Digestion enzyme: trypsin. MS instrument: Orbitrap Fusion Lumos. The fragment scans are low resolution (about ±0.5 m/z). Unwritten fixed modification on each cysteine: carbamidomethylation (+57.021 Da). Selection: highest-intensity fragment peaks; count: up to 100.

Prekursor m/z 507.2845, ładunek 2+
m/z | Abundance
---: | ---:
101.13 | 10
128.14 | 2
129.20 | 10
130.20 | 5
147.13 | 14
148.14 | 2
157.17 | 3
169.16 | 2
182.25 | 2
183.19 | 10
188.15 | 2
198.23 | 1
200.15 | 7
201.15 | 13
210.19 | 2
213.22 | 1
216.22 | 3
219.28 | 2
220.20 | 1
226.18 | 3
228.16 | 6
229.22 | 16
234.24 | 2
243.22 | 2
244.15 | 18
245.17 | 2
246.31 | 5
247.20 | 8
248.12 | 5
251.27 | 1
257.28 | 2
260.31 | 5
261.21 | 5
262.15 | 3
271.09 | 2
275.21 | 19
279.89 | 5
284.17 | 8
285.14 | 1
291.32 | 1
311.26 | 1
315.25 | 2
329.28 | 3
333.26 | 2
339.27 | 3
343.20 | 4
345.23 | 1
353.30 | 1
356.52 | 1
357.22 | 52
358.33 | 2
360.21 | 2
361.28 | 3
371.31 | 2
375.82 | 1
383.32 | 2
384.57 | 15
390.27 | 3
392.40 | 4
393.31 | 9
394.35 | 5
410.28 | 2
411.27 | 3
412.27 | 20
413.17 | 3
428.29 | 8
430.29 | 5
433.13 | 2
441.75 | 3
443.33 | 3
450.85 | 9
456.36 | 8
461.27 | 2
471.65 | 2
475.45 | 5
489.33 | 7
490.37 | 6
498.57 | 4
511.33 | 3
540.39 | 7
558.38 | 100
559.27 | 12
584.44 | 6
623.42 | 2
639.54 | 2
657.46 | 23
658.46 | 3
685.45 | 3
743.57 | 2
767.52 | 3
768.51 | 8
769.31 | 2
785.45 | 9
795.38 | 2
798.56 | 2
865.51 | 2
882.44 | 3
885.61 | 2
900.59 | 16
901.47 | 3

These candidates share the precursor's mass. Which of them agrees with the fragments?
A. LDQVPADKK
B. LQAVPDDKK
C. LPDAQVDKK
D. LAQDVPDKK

Best fit: A
b and y ion matches: 15 for A, 6 for B, 7 for C and 7 for D.

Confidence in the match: confident
Assigned peaks:
  129.20 y1-H2O
  147.13 y1
  201.15 a2
  229.22 b2
  257.28 y2-H2O
  275.21 y2
  339.27 b3-H2O
  357.22 b3
  358.33 b3 isotope
  390.27 y3
  393.31 y7²⁺
  428.29 a4
  443.33 y4-H2O
  450.85 y8²⁺
  456.36 b4
  540.39 y5-H2O
  558.38 y5
  559.27 y5 isotope
  657.46 y6
  658.46 y6 isotope
  767.52 y7-H2O
  768.51 y7-NH3
  769.31 y7-NH3 isotope
  785.45 y7
  882.44 y8-H2O
  900.59 y8
  901.47 y8 isotope